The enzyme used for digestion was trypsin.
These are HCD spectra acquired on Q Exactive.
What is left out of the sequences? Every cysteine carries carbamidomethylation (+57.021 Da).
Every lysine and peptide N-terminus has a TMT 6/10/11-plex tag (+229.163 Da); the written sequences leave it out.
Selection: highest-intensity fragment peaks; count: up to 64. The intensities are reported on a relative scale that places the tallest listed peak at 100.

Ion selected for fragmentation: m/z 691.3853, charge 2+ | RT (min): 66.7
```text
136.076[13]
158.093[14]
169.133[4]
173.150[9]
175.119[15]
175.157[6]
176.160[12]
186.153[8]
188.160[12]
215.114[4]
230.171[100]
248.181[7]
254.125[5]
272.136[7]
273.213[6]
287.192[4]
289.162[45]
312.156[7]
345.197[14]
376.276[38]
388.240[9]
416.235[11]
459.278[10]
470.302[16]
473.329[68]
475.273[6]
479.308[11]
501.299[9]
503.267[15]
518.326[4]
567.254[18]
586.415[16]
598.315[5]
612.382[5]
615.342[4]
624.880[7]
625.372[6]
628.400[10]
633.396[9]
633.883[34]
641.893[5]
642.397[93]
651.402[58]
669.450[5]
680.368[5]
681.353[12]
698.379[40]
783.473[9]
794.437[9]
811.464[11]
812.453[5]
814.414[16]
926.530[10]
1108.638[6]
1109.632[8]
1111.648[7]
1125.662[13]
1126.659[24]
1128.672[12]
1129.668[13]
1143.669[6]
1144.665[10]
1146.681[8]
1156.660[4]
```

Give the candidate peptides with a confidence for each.
- DRNT[+79.9663]LPK (confidence 99%)

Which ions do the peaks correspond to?
- y1+, 376.276
- y2+, 473.329
- y3+, 586.415
- b1+, 345.197
- b2+, 501.299
- b3+, 615.342
- y4-H3PO4+, 669.450
- y6-H3PO4++, 470.302
- b3-NH3+, 598.315
- b4-H3PO4+, 698.379
- b5-H3PO4+, 811.464
- prec-H3PO4++, 642.397
- whole tag, 230.171

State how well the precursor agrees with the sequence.
The m/z should be 691.3839 in theory, so the error is +2.1 ppm.